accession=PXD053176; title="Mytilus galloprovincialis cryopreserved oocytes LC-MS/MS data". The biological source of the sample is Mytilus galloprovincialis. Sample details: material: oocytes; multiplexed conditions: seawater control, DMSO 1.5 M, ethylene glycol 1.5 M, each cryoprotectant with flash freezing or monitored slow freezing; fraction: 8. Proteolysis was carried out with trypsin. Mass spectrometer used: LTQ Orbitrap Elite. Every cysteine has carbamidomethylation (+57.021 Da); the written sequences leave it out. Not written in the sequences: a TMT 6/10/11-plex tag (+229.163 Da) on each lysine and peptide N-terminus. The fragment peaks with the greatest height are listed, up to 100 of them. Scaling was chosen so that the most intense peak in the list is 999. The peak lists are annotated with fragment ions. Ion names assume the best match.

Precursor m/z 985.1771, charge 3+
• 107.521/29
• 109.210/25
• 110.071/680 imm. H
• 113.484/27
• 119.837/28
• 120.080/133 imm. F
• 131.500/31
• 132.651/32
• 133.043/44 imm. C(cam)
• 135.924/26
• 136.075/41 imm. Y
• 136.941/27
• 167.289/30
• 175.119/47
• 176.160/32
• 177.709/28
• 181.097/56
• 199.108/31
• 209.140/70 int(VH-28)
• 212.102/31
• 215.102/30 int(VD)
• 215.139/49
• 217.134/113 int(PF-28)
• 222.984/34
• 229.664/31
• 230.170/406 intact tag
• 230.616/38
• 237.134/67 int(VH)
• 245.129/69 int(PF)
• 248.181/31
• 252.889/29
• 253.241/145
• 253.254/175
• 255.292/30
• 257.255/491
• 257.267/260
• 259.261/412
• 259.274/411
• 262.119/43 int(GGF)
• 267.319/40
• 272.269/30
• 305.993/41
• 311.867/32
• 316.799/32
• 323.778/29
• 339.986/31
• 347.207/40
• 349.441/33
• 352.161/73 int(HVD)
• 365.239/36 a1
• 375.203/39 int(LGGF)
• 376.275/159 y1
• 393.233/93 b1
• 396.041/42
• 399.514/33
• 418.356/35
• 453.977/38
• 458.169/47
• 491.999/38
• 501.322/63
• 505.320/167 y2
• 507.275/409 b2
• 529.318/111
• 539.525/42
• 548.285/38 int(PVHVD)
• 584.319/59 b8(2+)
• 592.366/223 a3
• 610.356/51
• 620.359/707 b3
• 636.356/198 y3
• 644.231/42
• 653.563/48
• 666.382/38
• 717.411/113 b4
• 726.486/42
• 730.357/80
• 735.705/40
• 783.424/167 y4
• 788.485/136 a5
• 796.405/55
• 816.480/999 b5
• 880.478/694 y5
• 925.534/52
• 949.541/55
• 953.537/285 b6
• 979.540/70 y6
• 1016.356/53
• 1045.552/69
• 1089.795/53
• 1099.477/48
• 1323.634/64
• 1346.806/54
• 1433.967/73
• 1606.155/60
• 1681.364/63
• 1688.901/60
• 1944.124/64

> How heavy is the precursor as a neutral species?
2952.509 Da; that is (m/z − 1.00728) times 3.

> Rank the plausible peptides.
- YNIPVHVDCCLGGFLVPFMEK | 0.99

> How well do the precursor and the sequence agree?
That is an error of -0.4 ppm, since the calculated m/z is 985.1775.